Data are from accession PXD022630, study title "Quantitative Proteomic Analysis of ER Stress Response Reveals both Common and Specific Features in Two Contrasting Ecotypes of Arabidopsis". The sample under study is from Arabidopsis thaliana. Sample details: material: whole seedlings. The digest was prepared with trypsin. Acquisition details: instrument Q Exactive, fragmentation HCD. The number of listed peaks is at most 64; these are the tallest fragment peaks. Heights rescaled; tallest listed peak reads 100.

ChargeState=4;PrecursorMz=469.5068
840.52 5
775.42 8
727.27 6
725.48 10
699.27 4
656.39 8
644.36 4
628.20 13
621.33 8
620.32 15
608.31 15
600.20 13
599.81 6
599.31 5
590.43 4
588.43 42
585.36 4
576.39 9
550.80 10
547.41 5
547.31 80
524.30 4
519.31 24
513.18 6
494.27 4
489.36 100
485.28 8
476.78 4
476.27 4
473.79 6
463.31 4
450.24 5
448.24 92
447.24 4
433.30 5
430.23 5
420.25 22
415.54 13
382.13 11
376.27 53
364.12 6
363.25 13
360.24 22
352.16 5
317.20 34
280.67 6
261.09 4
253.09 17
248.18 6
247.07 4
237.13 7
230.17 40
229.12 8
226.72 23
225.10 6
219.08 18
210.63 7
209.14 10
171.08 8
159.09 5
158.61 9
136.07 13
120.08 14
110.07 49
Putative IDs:
1. (+229.16)-SMVIDMEDHVLK(+229.16), probability 0.99
Modified residues: a TMT 6/10/11-plex tag on the N-terminus and a TMT 6/10/11-plex tag on K12
Precursor mass error: -3.5 ppm
Residues whose order the peaks leave open: E7-D8
Ions assigned: immonium H (110.07) | int. HV-CO (209.14) | int. DM-CO (219.08) | int. DH-CO (225.10) | int. ID (229.12) | whole tag (230.17) | int. HV (237.13) | int. DM (247.07) | int. DH (253.09) | int. ME (261.09) | b1 (317.20) | int. DHV (352.16) | y4^2+ (363.25) | int. EDH-H2O (364.12) | y1 (376.27) | int. EDH (382.13) | a2 (420.25) | b2-H2O (430.23) | b2 (448.24) | y6-H2O^2+ (476.27) | y6-H2O^2+ isotope (476.78) | y6^2+ (485.28) | y2 (489.36) | int. MEDH (513.18) | a3 (519.31) | b3 (547.31) | y7^2+ (550.80) | y3 (588.43) | y8-H2O^2+ (599.31) | y8-H2O^2+ isotope (599.81) | y8^2+ (608.31) | y4 (725.48) | b5 (775.42)